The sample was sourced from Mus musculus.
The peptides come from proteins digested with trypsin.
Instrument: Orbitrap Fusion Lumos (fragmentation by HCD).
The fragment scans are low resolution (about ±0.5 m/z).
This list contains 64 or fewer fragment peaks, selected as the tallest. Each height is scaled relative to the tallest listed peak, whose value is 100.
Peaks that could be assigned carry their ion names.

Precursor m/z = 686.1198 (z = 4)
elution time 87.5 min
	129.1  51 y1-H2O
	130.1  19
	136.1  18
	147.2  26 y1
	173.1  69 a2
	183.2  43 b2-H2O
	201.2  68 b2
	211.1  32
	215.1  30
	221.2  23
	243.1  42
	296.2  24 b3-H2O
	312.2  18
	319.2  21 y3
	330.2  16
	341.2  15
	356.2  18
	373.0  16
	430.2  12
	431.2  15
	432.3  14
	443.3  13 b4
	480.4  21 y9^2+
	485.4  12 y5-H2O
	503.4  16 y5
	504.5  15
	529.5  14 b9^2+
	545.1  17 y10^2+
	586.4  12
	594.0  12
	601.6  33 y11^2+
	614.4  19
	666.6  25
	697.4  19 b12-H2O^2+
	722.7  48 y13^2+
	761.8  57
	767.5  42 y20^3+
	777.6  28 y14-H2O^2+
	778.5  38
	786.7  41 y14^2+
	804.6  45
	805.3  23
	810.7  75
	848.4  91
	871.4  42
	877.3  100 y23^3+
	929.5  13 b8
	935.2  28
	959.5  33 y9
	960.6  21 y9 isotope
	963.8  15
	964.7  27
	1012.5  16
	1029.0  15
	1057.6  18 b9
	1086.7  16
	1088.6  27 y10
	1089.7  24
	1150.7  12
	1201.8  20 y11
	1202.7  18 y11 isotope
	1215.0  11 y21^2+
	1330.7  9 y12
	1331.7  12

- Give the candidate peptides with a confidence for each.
  1. LSLEEDKNQLQLELESLKQALGDK 99%

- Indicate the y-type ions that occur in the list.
  y1, y3, y5, y9, y10, y11, y12, y13, y14, y20, y21 and y23.